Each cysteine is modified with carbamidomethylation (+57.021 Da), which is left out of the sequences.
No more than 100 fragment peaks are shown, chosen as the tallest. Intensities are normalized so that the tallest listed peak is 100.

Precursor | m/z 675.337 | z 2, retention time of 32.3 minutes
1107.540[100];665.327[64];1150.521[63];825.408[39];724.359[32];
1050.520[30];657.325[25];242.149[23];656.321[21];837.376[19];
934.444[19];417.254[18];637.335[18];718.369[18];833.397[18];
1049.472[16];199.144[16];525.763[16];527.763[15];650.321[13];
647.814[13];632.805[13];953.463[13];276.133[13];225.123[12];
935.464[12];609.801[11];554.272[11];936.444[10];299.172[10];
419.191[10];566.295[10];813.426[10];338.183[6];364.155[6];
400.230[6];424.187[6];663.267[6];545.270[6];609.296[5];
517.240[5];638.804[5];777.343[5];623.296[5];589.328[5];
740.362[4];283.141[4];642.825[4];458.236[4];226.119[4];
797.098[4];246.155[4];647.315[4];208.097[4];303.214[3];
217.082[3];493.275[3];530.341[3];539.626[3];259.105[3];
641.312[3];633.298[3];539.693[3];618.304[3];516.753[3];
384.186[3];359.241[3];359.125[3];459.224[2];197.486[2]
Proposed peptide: LQGPQTSAEVYR isolated at M+1
Assignment confidence: highly likely
PTMs: none | Elemental formula: C58H93N17O20 | Calculated monoisotopic mass: 1347.6783 Da | Explained intensity: 43% | Bonds covered: 9 of 11 | Precursor neutral mass: 1348.659 Da (M+1 peak) | Order taken from the database: E9-V10, Y11-R12
Peak assignments: 1107.54 -> y10, 825.41 -> y7, 724.36 -> y6, 1050.52 -> y9, 242.15 -> b2, 637.34 -> y5, 525.76 -> y9 2+, 953.46 -> y8, 225.12 -> b2-NH3, 935.46 -> y8-H2O, 609.80 -> y11-NH3 2+, 554.27 -> y10 2+, 936.44 -> y8-NH3, 299.17 -> b3, 566.30 -> y4, 338.18 -> y2, 545.27 -> y10-H2O 2+, 609.30 -> y11-H2O 2+, 283.14 -> int. QGP, 226.12 -> int. PQ, 618.30 -> y11 2+, 516.75 -> y9-H2O 2+, 384.19 -> int. GPQT

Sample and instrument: Biological source: Homo sapiens. Sample details: material: exosomes (extracellular vesicles) from AML blasts; clinical group: acute myeloid leukemia; method: LC-MS/MS, Q Exactive. enzyme=trypsin. Fragmentation = HCD.